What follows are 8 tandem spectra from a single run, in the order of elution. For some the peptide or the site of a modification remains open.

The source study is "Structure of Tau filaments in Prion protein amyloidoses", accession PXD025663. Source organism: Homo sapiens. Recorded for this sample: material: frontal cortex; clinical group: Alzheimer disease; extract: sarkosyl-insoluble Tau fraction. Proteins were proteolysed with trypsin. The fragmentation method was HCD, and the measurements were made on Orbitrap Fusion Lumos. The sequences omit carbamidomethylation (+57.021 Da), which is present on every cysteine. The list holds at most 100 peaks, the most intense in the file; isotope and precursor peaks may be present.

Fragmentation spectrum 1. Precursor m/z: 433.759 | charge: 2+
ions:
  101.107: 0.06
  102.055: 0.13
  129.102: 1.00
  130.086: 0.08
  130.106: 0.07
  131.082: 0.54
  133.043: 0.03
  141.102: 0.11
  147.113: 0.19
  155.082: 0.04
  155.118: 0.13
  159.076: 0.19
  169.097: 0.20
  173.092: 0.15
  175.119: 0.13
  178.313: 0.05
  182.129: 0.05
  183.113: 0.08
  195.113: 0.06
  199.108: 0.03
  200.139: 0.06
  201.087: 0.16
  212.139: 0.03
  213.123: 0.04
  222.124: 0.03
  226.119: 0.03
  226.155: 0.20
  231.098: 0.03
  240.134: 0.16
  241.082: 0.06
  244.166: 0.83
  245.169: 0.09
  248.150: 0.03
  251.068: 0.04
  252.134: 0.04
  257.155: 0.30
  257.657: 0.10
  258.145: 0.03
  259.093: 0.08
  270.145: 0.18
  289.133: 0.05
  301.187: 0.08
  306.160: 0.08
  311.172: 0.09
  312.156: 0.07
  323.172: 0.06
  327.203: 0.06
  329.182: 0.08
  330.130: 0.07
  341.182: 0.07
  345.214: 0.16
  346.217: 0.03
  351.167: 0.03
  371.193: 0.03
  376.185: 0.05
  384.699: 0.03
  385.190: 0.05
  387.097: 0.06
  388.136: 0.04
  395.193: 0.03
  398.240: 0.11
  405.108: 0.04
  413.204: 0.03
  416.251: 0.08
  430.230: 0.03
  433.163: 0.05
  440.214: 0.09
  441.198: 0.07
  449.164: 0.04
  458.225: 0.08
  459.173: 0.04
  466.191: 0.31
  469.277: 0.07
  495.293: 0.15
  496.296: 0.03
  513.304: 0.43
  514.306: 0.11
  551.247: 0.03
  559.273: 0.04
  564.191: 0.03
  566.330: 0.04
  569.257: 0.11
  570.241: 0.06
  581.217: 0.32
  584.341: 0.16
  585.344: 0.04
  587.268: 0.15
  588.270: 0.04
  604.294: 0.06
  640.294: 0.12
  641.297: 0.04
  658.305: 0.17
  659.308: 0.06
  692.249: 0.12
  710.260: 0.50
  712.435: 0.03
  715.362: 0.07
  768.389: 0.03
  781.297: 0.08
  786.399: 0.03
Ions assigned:
147.113 y1
244.166 y2
301.187 y3
398.240 y4
469.277 b5
566.330 b6
129.102 y1-H2O
130.086 y1-NH3
226.155 y2-H2O
101.107 immonium K
130.106 y1-H2O iso1
245.169 y2 iso1
Possible sequences:
  GLQGLPGPK	0.65
Neutral mass: 865.503 Da
Likely also present: KAEEEKAPATPK, 3+, precursor 433.57. Ions: b2 200.139, b3 329.182, y3 345.214, y4 416.251, b4 458.225, y5 513.304, y6 584.341, b5 587.268, y7 712.435, b6 715.362, b7 786.399

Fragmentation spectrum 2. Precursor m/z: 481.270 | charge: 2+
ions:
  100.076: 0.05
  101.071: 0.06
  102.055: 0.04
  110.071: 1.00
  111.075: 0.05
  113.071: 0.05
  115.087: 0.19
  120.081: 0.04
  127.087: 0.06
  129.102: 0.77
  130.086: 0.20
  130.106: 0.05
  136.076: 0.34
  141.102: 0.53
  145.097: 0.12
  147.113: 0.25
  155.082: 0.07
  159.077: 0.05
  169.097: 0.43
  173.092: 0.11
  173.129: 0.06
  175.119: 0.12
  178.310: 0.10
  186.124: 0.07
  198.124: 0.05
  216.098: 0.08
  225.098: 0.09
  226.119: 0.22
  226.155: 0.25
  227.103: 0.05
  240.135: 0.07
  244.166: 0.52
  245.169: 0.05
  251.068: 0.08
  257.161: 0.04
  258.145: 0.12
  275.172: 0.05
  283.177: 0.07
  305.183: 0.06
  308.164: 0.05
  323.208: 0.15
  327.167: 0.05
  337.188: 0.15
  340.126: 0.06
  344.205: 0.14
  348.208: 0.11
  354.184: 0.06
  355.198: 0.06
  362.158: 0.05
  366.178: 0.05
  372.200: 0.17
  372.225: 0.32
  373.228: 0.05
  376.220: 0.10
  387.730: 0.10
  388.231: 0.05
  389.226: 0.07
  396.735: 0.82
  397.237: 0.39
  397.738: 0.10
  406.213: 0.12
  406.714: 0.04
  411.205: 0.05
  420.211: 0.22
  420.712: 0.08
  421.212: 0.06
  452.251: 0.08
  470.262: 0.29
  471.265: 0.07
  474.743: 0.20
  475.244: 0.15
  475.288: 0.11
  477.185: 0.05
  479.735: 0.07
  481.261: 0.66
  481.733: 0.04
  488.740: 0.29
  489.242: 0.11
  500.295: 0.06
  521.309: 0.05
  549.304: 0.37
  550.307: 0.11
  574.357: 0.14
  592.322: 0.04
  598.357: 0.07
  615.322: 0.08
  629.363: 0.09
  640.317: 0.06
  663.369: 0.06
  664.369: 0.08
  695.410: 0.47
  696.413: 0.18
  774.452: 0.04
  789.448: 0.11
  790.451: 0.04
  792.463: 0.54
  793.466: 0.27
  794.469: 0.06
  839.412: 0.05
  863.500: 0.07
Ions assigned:
147.113 y1
574.357 y5
789.448 y7
173.092 b2
129.102 y1-H2O
130.086 y1-NH3
155.082 b2-H2O
145.097 a2
101.071 immonium Q
130.106 y1-H2O iso1
790.451 y7 iso1
Possible sequences:
  TASQADIKK	0.90
Chemical formula: C40H72N12O15 | Monoisotopic mass: 960.5240 Da | Share of listed intensity explained: 12% | Protein match: DnaJ homolog subfamily C member 16 (DNAJC16, Q9Y2G8) | Neutral mass: 960.525 Da

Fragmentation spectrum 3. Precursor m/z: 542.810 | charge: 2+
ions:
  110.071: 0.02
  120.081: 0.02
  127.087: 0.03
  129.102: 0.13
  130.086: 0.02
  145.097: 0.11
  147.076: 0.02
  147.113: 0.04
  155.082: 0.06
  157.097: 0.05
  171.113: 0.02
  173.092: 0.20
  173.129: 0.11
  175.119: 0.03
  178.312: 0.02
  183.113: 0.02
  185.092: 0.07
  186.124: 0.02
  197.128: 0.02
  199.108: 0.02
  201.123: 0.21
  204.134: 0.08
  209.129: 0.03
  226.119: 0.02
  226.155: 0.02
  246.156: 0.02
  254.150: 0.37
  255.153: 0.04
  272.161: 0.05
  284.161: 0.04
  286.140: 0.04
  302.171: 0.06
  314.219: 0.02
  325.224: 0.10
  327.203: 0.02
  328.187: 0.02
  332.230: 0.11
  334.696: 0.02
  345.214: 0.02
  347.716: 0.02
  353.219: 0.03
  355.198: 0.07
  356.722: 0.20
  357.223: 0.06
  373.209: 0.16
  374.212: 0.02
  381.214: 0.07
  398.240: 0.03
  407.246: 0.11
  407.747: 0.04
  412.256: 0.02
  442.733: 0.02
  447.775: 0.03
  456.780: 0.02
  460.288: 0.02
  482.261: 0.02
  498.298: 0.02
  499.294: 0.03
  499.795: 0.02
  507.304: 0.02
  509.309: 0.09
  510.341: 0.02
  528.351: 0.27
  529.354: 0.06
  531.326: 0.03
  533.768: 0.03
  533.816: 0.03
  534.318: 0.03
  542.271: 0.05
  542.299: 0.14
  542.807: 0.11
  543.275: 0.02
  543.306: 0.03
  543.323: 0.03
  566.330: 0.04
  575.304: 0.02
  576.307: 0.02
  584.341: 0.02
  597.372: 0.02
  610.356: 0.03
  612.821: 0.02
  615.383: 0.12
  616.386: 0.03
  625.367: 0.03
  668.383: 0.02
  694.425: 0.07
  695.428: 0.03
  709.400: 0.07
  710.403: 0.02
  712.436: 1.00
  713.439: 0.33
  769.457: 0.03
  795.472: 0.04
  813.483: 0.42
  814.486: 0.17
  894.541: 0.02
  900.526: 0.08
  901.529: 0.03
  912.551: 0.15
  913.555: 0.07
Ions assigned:
147.113 y1
204.134 y2
900.526 y9
499.294 y10^2+
185.092 b2
381.214 b4
129.102 y1-H2O
130.086 y1-NH3
186.124 y2-H2O
157.097 a2
254.150 a3
353.219 a4
542.807 precursor^2+
255.153 a3 iso1
499.795 y10^2+ iso1
543.306 precursor^2+ iso1
901.529 y9 iso1
Possible sequences:
  SPPVRGSLSGK	0.90
Chemical formula: C46H81N15O15 | Monoisotopic mass: 1083.6037 Da | Share of listed intensity explained: 17% | Protein match: Versican core protein (VCAN, P13611) | Neutral mass: 1083.605 Da
Likely also present: ATVTPSPVKGK, 2+, precursor 542.82. Ions: b2 173.092, b3 272.161, y3 332.230, b4 373.209, y5 528.351, y6 615.383, y7 712.436, y8 813.483, y9 912.551

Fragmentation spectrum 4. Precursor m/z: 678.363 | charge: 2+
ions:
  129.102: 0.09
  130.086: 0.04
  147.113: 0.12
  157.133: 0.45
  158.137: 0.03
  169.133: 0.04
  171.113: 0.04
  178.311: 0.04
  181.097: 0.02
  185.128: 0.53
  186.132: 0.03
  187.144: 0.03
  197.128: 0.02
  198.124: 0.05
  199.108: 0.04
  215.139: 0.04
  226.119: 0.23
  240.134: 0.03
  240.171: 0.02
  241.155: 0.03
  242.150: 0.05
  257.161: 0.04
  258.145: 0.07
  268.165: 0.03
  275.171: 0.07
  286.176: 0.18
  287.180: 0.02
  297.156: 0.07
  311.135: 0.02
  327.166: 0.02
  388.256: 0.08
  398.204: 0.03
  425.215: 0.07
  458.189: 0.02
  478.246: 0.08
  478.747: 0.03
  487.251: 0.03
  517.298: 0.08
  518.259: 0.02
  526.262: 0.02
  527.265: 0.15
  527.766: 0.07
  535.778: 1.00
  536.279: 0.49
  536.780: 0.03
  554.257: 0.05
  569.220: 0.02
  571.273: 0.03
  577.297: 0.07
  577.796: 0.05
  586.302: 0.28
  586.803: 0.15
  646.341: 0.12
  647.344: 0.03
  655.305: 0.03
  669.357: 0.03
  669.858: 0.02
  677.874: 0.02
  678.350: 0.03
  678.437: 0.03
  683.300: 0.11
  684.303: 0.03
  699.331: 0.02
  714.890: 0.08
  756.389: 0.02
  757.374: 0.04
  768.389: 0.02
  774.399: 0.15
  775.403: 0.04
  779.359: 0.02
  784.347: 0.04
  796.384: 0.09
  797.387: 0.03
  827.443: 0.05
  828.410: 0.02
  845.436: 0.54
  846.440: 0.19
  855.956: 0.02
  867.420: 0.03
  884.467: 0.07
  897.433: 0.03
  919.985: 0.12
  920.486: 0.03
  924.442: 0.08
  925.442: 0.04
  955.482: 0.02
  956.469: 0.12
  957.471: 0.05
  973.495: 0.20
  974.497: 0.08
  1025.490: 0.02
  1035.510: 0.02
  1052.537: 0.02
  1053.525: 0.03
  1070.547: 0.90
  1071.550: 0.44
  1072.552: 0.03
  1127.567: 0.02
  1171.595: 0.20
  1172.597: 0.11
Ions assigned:
147.113 y1
275.171 y2
388.256 y3
517.298 y4
646.341 y5
774.399 y6
845.436 y7
973.495 y8
487.251 y8^2+
1070.547 y9
535.778 y9^2+
1171.595 y10
586.302 y10^2+
185.128 b2
286.176 b3
129.102 y1-H2O
130.086 y1-NH3
257.161 y2-H2O
258.145 y2-NH3
756.389 y6-H2O
757.374 y6-NH3
828.410 y7-NH3
955.482 y8-H2O
956.469 y8-NH3
478.246 y8-H2O^2+
1052.537 y9-H2O
1053.525 y9-NH3
527.265 y9-NH3^2+
577.297 y10-H2O^2+
268.165 b3-H2O
157.133 a2
669.357 precursor-H2O^2+
171.113 internal TP-CO
181.097 internal TP-H2O
187.144 internal IT-CO
197.128 internal IT-H2O
198.124 internal PQ-CO
199.108 internal TP
215.139 internal IT
226.119 internal PQ
242.150 internal LQ
297.156 internal PQA
327.166 internal TPQ
398.204 internal TPQA
425.215 internal PQAQ
458.189 internal AQEE
554.257 internal PQAQE
683.300 internal PQAQEE
158.137 a2 iso1
186.132 b2 iso1
287.180 b3 iso1
478.747 y8-H2O^2+ iso1
527.766 y9-NH3^2+ iso1
536.279 y9^2+ iso1
536.780 y9^2+ iso2
577.796 y10-H2O^2+ iso1
586.803 y10^2+ iso1
647.344 y5 iso1
669.858 precursor-H2O^2+ iso1
684.303 internal PQAQEE iso1
775.403 y6 iso1
846.440 y7 iso1
957.471 y8-NH3 iso1
974.497 y8 iso1
1071.550 y9 iso1
1072.552 y9 iso2
1172.597 y10 iso1
Possible sequences:
  AITPQAQEELQK	0.99
Chemical formula: C58H98N16O21 | Monoisotopic mass: 1354.7092 Da | Share of listed intensity explained: 88% | Protein match: A-kinase anchor protein 12 (AKAP12, Q02952) | Neutral mass: 1354.711 Da

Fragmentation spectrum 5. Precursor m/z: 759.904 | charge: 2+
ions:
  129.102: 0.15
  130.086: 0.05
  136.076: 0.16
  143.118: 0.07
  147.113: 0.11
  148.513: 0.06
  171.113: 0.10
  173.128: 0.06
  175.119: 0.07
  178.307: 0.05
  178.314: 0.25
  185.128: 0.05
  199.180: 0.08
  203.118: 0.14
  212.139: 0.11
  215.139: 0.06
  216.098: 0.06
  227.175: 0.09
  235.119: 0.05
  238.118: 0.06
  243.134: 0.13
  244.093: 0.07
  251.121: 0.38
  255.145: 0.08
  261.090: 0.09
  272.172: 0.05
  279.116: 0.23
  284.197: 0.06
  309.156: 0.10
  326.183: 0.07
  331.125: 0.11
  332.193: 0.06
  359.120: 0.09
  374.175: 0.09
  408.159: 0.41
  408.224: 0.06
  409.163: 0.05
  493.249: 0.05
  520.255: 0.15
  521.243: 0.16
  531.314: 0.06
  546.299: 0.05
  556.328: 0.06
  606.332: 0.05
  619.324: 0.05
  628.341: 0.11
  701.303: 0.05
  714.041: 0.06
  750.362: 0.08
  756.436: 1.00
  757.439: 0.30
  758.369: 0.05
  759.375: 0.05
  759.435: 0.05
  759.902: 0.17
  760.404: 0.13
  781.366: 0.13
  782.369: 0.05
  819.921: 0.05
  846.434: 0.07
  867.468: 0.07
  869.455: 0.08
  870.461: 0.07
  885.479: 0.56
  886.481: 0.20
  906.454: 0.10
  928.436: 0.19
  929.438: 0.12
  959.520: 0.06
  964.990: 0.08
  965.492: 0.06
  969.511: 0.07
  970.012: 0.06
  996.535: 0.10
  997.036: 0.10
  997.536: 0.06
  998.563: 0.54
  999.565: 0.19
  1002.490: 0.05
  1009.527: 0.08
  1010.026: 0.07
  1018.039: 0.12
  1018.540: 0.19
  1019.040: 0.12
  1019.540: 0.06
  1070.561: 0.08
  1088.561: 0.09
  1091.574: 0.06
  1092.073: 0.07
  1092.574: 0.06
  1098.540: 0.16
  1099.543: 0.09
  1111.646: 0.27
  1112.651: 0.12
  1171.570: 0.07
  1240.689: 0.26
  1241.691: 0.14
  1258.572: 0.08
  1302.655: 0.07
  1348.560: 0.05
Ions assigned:
147.113 y1
546.299 y4
756.436 y6
885.479 y7
998.563 y8
1111.646 y9
556.328 y9^2+
1240.689 y10
279.116 b2
408.159 b3
521.243 b4
129.102 y1-H2O
130.086 y1-NH3
867.468 y7-H2O
251.121 a2
493.249 a4
759.902 precursor^2+
374.175 internal MEL
409.163 b3 iso1
757.439 y6 iso1
760.404 precursor^2+ iso1
886.481 y7 iso1
999.565 y8 iso1
1112.651 y9 iso1
1241.691 y10 iso1
Possible sequences:
  FMELLEPLNERK	0.99
Chemical formula: C68H111N17O20S | Monoisotopic mass: 1517.7912 Da | Share of listed intensity explained: 48% | Protein match: Spectrin beta chain, non-erythrocytic 1 (SPTBN1, Q01082) | Neutral mass: 1517.793 Da

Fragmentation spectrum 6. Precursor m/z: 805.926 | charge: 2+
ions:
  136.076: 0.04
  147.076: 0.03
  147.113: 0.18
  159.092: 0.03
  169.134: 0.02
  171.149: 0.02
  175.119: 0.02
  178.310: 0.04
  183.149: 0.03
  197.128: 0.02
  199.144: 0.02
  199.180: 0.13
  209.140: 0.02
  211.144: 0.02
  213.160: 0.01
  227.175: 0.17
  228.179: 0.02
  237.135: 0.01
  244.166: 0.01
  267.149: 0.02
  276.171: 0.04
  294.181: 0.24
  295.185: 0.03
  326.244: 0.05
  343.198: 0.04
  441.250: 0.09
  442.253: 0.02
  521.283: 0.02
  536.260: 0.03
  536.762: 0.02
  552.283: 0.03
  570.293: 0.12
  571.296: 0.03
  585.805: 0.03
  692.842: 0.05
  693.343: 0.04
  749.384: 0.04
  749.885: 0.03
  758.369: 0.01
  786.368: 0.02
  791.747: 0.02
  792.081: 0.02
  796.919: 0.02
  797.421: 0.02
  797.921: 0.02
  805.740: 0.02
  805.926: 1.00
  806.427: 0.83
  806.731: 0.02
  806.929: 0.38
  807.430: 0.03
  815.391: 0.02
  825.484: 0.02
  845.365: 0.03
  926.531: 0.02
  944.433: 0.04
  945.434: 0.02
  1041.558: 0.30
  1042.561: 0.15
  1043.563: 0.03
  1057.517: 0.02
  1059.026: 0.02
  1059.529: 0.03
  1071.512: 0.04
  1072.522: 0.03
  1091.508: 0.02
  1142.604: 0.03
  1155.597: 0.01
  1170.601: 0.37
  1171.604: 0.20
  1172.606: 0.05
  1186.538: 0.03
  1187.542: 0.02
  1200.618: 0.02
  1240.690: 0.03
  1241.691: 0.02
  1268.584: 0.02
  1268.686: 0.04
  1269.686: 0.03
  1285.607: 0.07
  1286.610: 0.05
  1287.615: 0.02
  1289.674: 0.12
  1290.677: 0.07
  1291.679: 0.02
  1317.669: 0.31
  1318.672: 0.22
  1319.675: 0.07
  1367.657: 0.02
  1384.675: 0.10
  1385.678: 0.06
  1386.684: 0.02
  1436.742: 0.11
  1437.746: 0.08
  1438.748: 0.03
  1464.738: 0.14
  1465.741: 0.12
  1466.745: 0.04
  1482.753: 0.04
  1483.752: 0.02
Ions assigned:
147.113 y1
294.181 y2
441.250 y3
570.293 y4
786.368 y6
1071.512 y8
536.260 y8^2+
1186.538 y9
1285.607 y10
1384.675 y11
692.842 y11^2+
749.384 y12^2+
227.175 b2
326.244 b3
825.484 b7
926.531 b8
1041.558 b9
521.283 b9^2+
1170.601 b10
585.805 b10^2+
1317.669 b11
1464.738 b12
276.171 y2-H2O
552.283 y4-H2O
1268.584 y10-NH3
1367.657 y11-NH3
199.180 a2
1142.604 a10
1289.674 a11
1436.742 a12
796.919 precursor-H2O^2+
805.926 precursor^2+
171.149 internal VV-CO
199.144 internal VV
213.160 internal LV
228.179 b2 iso1
295.185 y2 iso1
442.253 y3 iso1
536.762 y8^2+ iso1
571.296 y4 iso1
693.343 y11^2+ iso1
749.885 y12^2+ iso1
797.421 precursor-H2O^2+ iso1
797.921 precursor-H2O^2+ iso2
806.427 precursor^2+ iso1
806.929 precursor^2+ iso2
807.430 precursor^2+ iso3
1042.561 b9 iso1
1043.563 b9 iso2
1072.522 y8 iso1
1171.604 b10 iso1
1172.606 b10 iso2
1187.542 y9 iso1
1286.610 y10 iso1
1287.615 y10 iso2
1290.677 a11 iso1
1291.679 a11 iso2
1318.672 b11 iso1
1319.675 b11 iso2
1385.678 y11 iso1
1386.684 y11 iso2
1437.746 a12 iso1
1438.748 a12 iso2
1465.741 b12 iso1
1466.745 b12 iso2
Possible sequences:
  LLVVDRETDEFFK	0.99
Chemical formula: C74H115N17O23 | Monoisotopic mass: 1609.8352 Da | Share of listed intensity explained: 89% | Protein match: Na(+)/H(+) exchange regulatory cofactor NHE-RF1 (NHERF1, O14745) | Neutral mass: 1609.837 Da

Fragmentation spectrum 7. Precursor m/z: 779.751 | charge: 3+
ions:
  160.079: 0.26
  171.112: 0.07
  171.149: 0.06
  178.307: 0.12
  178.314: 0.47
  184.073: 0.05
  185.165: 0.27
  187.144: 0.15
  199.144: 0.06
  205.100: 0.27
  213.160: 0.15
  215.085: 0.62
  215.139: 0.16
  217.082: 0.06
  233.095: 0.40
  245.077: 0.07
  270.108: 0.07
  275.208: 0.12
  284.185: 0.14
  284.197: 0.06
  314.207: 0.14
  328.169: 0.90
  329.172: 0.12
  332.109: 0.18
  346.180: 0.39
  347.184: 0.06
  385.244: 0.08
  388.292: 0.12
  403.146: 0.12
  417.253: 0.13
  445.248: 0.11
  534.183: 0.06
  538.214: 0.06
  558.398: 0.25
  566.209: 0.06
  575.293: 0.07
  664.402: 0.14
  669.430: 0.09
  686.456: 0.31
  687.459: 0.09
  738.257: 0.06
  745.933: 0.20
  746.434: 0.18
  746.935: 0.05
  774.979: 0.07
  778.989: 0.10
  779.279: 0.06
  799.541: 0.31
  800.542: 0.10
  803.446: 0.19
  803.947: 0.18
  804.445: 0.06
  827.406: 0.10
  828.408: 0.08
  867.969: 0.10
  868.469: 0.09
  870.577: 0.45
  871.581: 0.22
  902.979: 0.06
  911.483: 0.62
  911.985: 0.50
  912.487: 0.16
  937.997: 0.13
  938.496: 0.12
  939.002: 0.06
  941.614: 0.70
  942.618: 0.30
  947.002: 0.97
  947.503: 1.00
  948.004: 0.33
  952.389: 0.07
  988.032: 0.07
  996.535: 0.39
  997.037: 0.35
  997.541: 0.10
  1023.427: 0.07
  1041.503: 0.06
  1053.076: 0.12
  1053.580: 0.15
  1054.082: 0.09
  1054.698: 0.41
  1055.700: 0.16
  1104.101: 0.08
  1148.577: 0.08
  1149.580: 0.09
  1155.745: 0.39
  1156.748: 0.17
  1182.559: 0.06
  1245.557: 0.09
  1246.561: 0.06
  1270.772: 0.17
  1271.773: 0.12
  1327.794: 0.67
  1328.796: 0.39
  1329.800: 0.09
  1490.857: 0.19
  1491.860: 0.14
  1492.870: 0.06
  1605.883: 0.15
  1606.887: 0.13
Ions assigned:
275.208 y2
388.292 y3
558.398 y5
686.456 y6
799.541 y7
870.577 y8
941.614 y9
1054.698 y10
1155.745 y11
1270.772 y12
1327.794 y13
664.402 y13^2+
1490.857 y14
745.933 y14^2+
1605.883 y15
803.446 y15^2+
867.969 y16^2+
911.483 y17^2+
947.002 y18^2+
996.535 y19^2+
1053.076 y20^2+
233.095 b2
346.180 b3
445.248 b4
669.430 y6-NH3
937.997 y18-H2O^2+
988.032 y19-NH3^2+
215.085 b2-H2O
328.169 b3-H2O
205.100 a2
417.253 a4
171.112 internal VA
185.165 internal LV-CO
187.144 internal TL-CO
213.160 internal LV
215.139 internal TL
217.082 internal SE
245.077 internal ED
284.197 internal LVA
314.207 internal TLV
332.109 internal SED
385.244 internal TLVA
403.146 internal ASED
329.172 b3-H2O iso1
347.184 b3 iso1
687.459 y6 iso1
746.434 y14^2+ iso1
746.935 y14^2+ iso2
800.542 y7 iso1
803.947 y15^2+ iso1
804.445 y15^2+ iso2
868.469 y16^2+ iso1
871.581 y8 iso1
911.985 y17^2+ iso1
912.487 y17^2+ iso2
938.496 y18-H2O^2+ iso1
939.002 y18-H2O^2+ iso2
942.618 y9 iso1
947.503 y18^2+ iso1
948.004 y18^2+ iso2
997.037 y19^2+ iso1
997.541 y19^2+ iso2
1053.580 y20^2+ iso1
1054.082 y20^2+ iso2
1055.700 y10 iso1
1156.748 y11 iso1
1271.773 y12 iso1
1328.796 y13 iso1
1329.800 y13 iso2
1491.860 y14 iso1
1492.870 y14 iso2
1606.887 y15 iso1
Possible sequences:
  MTLVASEDYGDTLAAIQGLLKK	0.99
Chemical formula: C103H173N25O34S | Monoisotopic mass: 2336.2297 Da | Share of listed intensity explained: 87% | Protein match: Spectrin alpha chain, non-erythrocytic 1 (SPTAN1, Q13813) | Neutral mass: 2336.231 Da

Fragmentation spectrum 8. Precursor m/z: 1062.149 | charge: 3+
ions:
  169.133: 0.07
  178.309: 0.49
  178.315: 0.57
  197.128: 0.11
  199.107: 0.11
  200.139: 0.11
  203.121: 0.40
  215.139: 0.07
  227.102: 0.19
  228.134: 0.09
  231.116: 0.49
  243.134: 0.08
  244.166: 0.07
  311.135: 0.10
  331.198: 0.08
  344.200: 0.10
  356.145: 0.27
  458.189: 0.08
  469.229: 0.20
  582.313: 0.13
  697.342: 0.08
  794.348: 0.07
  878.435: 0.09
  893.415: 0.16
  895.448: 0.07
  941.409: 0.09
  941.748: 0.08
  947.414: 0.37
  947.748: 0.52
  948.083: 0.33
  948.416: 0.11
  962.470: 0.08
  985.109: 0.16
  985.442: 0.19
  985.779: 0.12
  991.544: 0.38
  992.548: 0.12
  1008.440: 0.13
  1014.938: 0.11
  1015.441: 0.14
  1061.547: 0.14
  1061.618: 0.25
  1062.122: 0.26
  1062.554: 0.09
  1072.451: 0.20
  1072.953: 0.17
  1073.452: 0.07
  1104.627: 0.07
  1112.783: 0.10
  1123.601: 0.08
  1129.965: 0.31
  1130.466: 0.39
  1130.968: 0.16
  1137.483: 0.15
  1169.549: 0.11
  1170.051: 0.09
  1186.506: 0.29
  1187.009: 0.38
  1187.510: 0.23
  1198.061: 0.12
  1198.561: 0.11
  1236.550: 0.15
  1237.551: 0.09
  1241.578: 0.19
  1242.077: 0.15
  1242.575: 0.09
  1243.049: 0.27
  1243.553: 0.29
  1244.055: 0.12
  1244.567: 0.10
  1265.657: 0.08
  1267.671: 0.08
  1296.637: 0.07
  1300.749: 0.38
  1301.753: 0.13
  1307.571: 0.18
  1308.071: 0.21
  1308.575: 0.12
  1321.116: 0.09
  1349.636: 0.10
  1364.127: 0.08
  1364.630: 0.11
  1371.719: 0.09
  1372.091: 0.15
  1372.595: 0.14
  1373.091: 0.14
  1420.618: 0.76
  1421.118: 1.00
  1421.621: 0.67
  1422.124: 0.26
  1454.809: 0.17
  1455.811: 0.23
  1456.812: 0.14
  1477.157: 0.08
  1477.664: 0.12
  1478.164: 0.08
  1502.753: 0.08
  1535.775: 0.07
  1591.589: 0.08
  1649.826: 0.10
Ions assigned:
1123.601 y9
1371.719 y11
1502.753 y12
1649.826 y13
1169.549 y21^2+
1198.061 y22^2+
1241.578 y23^2+
1364.127 y26^2+
458.189 b5
311.135 b4-H2O
1170.051 y21^2+ iso1
1198.561 y22^2+ iso1
1242.077 y23^2+ iso1
1242.575 y23^2+ iso2
1364.630 y26^2+ iso1
Possible sequences:
  (+42.01)-AASGESGTSGGGGSTEEAFMTFYSEVKQIEK	0.90
Chemical formula: C135H206N34O53S | Monoisotopic mass: 3183.4190 Da | Share of listed intensity explained: 9% | Protein match: DnaJ homolog subfamily C member 8 (DNAJC8, O75937) | Neutral mass: 3183.425 Da